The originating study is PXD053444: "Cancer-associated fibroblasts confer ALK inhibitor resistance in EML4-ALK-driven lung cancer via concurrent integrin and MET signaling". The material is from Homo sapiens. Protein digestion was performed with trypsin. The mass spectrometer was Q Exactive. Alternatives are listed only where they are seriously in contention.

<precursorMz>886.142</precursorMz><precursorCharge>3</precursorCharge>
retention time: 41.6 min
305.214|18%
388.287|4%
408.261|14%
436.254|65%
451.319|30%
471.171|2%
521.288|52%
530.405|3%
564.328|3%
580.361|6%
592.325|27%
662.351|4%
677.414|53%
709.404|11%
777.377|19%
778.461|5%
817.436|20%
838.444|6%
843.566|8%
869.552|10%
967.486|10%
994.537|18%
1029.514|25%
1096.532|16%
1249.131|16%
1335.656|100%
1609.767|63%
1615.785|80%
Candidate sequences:
- [TMTpro]-TDAPQPDVK[TMTpro]EEEEEK[TMTpro] | 99%
Modified residues: a TMTpro tag on the N-terminus, a TMTpro tag on K9 and a TMTpro tag on K15
Molecular formula: C96[13C]21H189N21[15N]6O41
Monoisotopic mass: 2655.4061 Da
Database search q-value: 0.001
Source protein: Calnexin (CANX, P27824)
Position in protein: 517-531
Protein's organism: Homo sapiens
Precursor neutral mass: 2655.404 Da
Peak labels: 521.288 b2 | 451.319 y1 | 592.325 b3 | 1029.514 b7 | 817.436 b5 | 305.214 intact tag | 1096.532 y6 | 709.404 y3 | 967.486 y5 | 580.361 y2 | 838.444 y4 | 564.328 a3